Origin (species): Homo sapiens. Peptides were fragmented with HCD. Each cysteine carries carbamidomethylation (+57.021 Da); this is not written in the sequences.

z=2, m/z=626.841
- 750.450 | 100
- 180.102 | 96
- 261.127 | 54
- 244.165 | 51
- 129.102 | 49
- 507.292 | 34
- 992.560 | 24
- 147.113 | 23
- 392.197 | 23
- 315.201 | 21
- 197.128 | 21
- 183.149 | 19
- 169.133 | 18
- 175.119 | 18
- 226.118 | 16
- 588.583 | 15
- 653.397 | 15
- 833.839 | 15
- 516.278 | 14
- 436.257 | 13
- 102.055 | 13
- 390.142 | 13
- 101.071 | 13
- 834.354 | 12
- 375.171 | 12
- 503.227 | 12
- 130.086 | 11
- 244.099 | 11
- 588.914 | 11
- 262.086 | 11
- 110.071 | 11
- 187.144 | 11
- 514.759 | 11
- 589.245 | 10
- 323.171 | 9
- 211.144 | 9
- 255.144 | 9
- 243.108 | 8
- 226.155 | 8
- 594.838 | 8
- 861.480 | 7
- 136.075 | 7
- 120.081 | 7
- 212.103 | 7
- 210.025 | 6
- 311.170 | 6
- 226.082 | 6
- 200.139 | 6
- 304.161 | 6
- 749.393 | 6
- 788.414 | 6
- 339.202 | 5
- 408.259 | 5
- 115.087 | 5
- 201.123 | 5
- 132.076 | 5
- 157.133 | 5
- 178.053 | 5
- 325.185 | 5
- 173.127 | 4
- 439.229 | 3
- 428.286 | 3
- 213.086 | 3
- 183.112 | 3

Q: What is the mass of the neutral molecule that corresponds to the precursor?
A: Evaluating 2 × (m/z − 1.00728) gives 1251.667 Da.

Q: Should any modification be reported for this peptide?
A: Yes, the following: oxidation on M2.

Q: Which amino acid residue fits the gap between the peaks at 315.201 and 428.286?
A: Spacing 113.085 -> leucine or isoleucine (L/I), residue mass 113.084.

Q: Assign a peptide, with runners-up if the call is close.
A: LM[Oxidation]NQPPQIAPK 0.99

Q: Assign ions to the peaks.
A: y1 +K (147.113), y2 +P (244.165), y3 +A (315.201), y4 +I (428.286), y6 +PQ (653.397), y7 +P (750.450), b2 +LM[Oxidation] (261.127), b3 +N (375.171), b4 +Q (503.227), y1-H2O (129.102), y1-NH3 (130.086), y2-H2O (226.155), y8-NH3 (861.480), b2-CH4SO (197.128), b3-CH4SO (311.170), b4-CH4SO (439.229), parent-CH4SO++ (594.838), internal QPP (323.171), internal PQI (339.202), internal M[Oxidation]NQ (390.142), internal PPQI (436.257), internal PPQIA (507.292), Q immonium (101.071)

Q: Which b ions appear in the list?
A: b2, b3 and b4.